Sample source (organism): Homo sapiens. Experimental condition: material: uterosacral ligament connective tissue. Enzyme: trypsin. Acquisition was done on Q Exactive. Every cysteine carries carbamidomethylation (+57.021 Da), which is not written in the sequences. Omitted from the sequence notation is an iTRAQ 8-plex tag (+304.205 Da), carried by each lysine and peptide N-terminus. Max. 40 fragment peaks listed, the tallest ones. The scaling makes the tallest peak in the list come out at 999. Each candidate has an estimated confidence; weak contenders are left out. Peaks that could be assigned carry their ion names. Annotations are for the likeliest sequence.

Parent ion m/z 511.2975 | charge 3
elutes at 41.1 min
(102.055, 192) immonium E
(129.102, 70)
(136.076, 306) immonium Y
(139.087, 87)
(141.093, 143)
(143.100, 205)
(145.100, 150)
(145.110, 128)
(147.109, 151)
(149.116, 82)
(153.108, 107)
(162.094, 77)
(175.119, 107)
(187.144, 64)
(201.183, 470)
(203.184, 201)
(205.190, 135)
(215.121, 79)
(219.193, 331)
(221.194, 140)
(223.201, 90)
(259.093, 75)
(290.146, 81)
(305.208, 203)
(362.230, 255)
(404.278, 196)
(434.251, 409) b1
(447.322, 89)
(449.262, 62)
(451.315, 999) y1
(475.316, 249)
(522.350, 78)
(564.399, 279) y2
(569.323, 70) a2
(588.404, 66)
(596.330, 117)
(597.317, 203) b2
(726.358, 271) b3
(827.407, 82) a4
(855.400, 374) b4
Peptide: EYEELIK
Probability correct: 99%
Elemental formula: C56[13C]14H114N14[15N]2O21
Error: -3.1 ppm
Backbone bonds with an ion: 6 of 6
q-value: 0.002
Taxon: Homo sapiens
Precursor neutral mass: 1530.871 Da